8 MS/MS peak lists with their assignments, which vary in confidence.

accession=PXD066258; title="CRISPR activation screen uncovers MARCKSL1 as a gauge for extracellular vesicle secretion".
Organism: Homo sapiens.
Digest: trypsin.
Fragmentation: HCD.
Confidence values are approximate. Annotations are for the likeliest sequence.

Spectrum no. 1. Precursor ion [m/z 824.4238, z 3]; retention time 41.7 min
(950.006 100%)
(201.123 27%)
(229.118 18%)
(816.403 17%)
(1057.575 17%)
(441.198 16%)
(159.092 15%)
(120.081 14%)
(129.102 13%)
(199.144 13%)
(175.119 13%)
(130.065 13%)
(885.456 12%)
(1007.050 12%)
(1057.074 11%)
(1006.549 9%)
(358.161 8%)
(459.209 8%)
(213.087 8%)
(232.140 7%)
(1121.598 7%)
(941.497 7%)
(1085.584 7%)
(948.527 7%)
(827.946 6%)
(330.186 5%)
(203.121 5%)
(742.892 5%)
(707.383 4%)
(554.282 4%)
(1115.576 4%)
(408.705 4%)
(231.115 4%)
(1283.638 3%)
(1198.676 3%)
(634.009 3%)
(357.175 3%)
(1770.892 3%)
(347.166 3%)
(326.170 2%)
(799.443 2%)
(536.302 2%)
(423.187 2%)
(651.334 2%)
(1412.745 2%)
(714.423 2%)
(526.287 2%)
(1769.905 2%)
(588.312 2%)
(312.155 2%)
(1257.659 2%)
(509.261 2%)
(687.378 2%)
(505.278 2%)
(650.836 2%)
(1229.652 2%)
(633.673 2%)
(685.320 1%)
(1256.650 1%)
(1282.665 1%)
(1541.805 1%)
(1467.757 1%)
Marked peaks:
120.08 → imm F
175.12 → y1
201.12 → a2
229.12 → b2
358.16 → b3
441.20 → b4-H2O
459.21 → b4
554.28 → b5-H2O
650.84 → y10++
651.33 → b6-H2O
707.38 → y11++
742.89 → y12++
799.44 → y13++
827.95 → y14++
941.50 → y16-NH3++
950.01 → y16++
1006.55 → y17++
1007.05 → y17++ iso1
1057.07 → y18++
1057.58 → y18++ iso1
1121.60 → y19++
1283.64 → y10-NH3
1467.76 → y12-NH3
First choice: DLETLPFGIALPIRDAIYHC[Carbamidomethyl]R selected as M+1
Probability: 0.99
Other contenders: none found
Mods: carbamidomethylation on C20
Calculated mass: 2469.2839 Da
Matched intensity: 62%
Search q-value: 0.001
Species: Homo sapiens

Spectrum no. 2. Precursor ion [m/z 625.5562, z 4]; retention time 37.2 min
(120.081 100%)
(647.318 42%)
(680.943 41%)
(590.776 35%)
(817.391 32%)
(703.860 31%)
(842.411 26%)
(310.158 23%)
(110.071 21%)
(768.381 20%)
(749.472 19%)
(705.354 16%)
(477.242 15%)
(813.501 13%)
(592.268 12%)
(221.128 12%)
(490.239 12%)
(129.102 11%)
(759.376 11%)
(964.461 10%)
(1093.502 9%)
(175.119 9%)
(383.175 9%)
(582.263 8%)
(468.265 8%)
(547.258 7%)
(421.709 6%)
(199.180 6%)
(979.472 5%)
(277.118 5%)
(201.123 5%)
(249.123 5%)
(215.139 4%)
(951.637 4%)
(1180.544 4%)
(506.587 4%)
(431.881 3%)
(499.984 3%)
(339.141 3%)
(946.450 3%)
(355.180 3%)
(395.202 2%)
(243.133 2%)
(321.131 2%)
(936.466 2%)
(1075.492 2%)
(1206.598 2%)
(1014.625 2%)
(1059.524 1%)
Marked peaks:
110.07 → imm H
120.08 → imm F
175.12 → y1
201.12 → internal-LS
215.14 → internal-EL-CO
243.13 → internal-EL
249.12 → internal-FE-CO
277.12 → internal-FE
321.13 → internal-SNH-H2O
339.14 → internal-SNH
421.71 → y7++
431.88 → y11+++
468.27 → b2
477.24 → y4
490.24 → y8++
547.26 → b7++
582.26 → y10-NH3++
590.78 → y10++
592.27 → y5
647.32 → y11++
703.86 → b10++
705.35 → y6
759.38 → y13-H2O++
768.38 → y13++
817.39 → b5
842.41 → y7
936.47 → a6
946.45 → b6-H2O
964.46 → b6
979.47 → y8
1075.49 → b7-H2O
1093.50 → b7
1180.54 → y10
First choice: IK[Biotin]SDFFELLSNHHLDSQSR
Probability: 0.85
Other contenders: none found
Mods: biotinylation on K2
Calculated mass: 2498.2012 Da
Matched intensity: 76%
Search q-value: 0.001
Species: Homo sapiens

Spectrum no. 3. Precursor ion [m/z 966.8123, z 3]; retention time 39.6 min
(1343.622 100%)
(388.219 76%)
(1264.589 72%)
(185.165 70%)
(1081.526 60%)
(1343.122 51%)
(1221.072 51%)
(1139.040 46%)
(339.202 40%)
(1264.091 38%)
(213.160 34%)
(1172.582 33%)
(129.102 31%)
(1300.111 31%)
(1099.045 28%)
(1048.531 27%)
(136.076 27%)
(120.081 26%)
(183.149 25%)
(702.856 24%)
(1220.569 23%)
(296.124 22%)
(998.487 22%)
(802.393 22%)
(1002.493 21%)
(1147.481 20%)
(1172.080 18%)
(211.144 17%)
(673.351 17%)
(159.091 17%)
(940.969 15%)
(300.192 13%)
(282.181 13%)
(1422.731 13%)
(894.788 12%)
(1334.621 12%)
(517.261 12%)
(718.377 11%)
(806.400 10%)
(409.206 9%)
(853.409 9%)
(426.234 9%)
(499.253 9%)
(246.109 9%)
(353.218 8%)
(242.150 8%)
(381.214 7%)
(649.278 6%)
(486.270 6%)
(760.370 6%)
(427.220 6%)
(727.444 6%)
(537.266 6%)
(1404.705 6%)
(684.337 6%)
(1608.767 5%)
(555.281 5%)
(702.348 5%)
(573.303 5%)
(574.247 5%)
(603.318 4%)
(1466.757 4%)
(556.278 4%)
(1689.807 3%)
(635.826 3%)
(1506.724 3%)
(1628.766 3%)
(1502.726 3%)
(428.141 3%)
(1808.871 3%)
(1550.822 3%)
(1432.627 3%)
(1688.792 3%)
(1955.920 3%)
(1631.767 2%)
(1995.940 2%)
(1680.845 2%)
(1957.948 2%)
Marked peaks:
120.08 → imm F
129.10 → y1-H2O
296.12 → b3-H2O
339.20 → internal-PLQ
388.22 → y4
409.21 → b4-H2O
426.23 → internal-SPLQ
427.22 → b4
486.27 → internal-PLQF
499.25 → y5-H2O
517.26 → y5
537.27 → b5-H2O
555.28 → b5
573.30 → internal-PLQFS
673.35 → y7
684.34 → b6-H2O
702.35 → b6
702.86 → y14-H2O++
802.39 → y8
940.97 → y19++
998.49 → y20++
1048.53 → y10
1172.08 → y23++
1172.58 → y23++ iso1
1404.71 → y14-H2O
1422.73 → y14
1550.82 → y15
First choice: ESPLQFSLN[Deamidated]GGSEKGFGIFVEGVEPGSK selected as M+1
Probability: 0.90
Other contenders: none found
Mods: deamidation on N9
Calculated mass: 2896.4131 Da
Matched intensity: 34%
Species: Homo sapiens

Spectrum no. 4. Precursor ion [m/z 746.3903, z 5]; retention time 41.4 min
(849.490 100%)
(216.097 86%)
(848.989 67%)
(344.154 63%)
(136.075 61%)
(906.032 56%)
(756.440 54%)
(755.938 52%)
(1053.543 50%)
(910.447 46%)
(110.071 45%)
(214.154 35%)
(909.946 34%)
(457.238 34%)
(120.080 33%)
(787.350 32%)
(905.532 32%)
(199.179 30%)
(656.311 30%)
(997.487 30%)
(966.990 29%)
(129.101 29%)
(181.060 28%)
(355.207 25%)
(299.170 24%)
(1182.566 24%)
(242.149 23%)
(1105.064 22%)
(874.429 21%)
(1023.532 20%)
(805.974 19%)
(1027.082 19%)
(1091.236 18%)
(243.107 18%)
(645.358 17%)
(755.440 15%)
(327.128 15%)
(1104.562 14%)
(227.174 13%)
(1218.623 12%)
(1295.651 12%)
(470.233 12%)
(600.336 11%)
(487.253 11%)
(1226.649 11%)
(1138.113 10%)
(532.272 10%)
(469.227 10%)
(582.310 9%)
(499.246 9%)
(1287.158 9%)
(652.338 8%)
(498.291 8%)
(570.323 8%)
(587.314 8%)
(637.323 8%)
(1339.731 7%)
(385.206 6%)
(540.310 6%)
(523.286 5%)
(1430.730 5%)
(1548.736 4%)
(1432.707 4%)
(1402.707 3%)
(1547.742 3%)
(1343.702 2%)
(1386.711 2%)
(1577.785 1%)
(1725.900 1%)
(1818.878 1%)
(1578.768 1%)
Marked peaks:
110.07 → imm H
129.10 → y1-H2O
136.08 → imm Y
199.18 → internal-II-CO
214.15 → internal-QI-CO
216.10 → b2
227.17 → internal-II
242.15 → internal-QI
299.17 → internal-IGQ
327.13 → b3-NH3
344.15 → b3
355.21 → y3
457.24 → b4
470.23 → y4
499.25 → y8++
570.32 → b5
656.31 → y5
787.35 → y6
874.43 → y15++
909.95 → y16++
910.45 → y16++ iso1
997.49 → y8
1053.54 → y28+++
1091.24 → y29+++
1104.56 → y19++
1105.06 → y19++ iso1
1182.57 → y10
1218.62 → y21++
1295.65 → y11
1430.73 → y25++
1432.71 → y12
1547.74 → y13
1548.74 → y13 iso1
1818.88 → y16
First choice: SQQIIGQLSSLHN[Deamidated]IYLIASIDHLNAPLMWDHAK
Probability: 0.60
Other contenders: SQQIIGQLSSLHNIYLIASIDHLNAPLMWDHAK selected as M+1 0.20

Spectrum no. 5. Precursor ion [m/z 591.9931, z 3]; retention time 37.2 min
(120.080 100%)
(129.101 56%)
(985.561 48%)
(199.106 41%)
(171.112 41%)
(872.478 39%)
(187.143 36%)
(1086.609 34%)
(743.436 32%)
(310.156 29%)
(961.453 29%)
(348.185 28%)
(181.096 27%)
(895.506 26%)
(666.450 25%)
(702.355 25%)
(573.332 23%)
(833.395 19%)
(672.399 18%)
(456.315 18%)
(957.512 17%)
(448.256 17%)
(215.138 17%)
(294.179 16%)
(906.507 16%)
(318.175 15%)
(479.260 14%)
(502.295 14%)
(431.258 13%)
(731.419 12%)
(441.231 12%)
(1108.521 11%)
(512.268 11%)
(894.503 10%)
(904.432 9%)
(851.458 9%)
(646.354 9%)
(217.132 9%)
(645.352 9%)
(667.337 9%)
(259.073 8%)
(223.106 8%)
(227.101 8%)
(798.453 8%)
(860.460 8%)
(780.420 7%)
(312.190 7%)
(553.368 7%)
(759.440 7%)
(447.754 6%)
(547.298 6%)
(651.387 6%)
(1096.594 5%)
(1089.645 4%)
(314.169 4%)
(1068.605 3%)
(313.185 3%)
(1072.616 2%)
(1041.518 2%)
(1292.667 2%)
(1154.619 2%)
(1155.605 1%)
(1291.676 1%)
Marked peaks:
120.08 → imm F
129.10 → y1-H2O
294.18 → internal-TLP-H2O
312.19 → internal-TLP
348.19 → y4
456.32 → b4
553.37 → b5
666.45 → b6
702.36 → y5
833.40 → y6
904.43 → y7
961.45 → y8
1072.62 → b10
1108.52 → y9
First choice: KLTLPLFGAMK[Biotin]GGSK
Probability: 0.85
Other contenders: none found
Mods: biotinylation on K11
Calculated mass: 1772.9681 Da
Matched intensity: 33%
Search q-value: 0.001
Species: Homo sapiens

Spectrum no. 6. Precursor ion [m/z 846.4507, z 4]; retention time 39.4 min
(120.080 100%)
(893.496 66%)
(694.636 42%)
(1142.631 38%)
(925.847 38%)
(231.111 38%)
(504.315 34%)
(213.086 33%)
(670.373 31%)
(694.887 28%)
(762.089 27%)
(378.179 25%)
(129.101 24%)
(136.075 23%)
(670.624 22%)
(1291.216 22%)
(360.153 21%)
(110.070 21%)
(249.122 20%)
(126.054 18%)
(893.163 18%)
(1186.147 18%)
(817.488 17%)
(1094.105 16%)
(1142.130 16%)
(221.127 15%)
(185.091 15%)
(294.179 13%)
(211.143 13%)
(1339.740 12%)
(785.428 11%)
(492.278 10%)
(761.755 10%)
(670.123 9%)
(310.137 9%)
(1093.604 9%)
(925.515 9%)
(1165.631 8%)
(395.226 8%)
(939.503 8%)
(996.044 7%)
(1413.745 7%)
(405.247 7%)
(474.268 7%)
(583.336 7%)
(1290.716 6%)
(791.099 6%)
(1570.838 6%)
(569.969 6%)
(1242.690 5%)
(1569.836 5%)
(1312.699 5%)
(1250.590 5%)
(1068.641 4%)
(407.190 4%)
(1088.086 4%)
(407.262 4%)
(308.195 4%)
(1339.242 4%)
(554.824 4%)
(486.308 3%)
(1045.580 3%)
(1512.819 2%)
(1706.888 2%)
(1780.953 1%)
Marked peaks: none
First choice: no reliable match

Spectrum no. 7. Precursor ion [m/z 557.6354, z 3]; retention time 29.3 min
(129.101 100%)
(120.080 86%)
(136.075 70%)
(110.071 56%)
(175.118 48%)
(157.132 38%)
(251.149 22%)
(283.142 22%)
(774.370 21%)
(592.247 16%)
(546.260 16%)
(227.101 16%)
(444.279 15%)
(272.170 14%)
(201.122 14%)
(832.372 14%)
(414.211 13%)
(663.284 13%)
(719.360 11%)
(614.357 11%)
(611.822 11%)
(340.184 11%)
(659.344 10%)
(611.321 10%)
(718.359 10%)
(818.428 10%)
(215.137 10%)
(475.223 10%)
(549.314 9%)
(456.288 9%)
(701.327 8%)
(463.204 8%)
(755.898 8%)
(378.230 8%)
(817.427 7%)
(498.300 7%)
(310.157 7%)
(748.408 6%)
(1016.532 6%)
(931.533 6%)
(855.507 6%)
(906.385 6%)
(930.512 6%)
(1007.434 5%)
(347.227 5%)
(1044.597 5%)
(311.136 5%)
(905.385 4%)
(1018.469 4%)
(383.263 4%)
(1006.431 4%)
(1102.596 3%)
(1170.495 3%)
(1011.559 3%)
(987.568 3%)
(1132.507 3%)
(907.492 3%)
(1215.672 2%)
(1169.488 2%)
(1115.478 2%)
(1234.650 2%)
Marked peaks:
110.07 → imm H
120.08 → imm F
175.12 → y1
251.15 → b2
475.22 → y4
546.26 → y5
659.34 → y6
774.37 → y7
1011.56 → b9
First choice: LHGKFSLIDLAGNER selected as M+1
Probability: 0.99
Other contenders: none found
Mods: none
Calculated mass: 1668.8948 Da
Matched intensity: 31%
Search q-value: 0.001
Species: Homo sapiens

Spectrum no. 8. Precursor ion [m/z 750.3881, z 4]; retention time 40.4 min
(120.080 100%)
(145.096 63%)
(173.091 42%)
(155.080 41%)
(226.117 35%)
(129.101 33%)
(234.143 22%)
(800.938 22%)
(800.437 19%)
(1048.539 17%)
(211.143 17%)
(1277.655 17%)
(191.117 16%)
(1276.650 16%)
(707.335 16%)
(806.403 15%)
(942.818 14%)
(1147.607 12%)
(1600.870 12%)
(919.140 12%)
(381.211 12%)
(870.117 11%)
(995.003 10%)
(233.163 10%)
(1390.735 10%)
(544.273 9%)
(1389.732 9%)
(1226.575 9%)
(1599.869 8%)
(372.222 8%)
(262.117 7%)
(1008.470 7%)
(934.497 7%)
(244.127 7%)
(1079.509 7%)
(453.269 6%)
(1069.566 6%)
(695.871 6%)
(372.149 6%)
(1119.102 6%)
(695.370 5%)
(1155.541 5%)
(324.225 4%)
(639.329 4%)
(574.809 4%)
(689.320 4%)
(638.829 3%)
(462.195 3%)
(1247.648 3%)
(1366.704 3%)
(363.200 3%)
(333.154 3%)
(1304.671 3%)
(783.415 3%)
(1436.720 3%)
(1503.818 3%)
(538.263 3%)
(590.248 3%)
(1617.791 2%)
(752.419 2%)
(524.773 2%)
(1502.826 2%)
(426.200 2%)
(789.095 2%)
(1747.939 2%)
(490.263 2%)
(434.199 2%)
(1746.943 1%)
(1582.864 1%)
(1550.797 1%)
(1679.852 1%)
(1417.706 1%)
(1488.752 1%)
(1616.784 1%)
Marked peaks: none
First choice: no reliable match